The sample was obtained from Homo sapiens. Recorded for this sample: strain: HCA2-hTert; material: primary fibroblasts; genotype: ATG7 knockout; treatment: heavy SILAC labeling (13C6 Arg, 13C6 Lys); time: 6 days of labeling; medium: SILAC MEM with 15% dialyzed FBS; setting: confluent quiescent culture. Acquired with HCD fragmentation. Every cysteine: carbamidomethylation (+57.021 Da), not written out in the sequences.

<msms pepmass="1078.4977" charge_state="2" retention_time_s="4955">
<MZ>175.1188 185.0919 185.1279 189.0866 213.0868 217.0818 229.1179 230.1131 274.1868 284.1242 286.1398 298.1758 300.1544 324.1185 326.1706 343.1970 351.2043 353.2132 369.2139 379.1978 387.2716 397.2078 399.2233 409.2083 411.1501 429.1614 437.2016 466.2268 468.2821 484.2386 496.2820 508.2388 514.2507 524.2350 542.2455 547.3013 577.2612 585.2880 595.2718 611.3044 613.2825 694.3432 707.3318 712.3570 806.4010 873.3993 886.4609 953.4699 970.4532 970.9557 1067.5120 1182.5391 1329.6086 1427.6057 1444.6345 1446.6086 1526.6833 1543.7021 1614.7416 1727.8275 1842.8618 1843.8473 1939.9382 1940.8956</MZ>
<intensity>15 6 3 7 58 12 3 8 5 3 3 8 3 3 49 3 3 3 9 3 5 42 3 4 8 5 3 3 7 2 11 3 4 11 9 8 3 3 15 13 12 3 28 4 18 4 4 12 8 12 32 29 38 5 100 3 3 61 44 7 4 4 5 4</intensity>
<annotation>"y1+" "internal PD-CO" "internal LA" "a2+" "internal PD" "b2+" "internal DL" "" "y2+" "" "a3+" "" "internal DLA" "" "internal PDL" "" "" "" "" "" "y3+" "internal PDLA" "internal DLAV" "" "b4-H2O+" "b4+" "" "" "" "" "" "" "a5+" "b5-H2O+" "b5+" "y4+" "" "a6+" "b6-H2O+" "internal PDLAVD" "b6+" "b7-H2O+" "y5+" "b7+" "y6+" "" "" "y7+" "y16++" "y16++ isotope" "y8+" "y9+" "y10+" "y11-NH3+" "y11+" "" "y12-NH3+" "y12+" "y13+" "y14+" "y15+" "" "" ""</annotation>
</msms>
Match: SEPDLAVDFDNFVCCLVR
Assignment confidence: high, 99%
Modified residues: only the fixed ones | Monoisotopic mass: 2154.9714 Da | Precursor mass error: +4.4 ppm | Share of listed intensity explained: 87% | Bonds covered: 16 of 17 | Protein: Calpain-1 catalytic subunit (CAPN1, P07384) | Residues: 664-681 | Measured neutral mass: 2154.981 Da | Order not shown by the fragments: S1-E2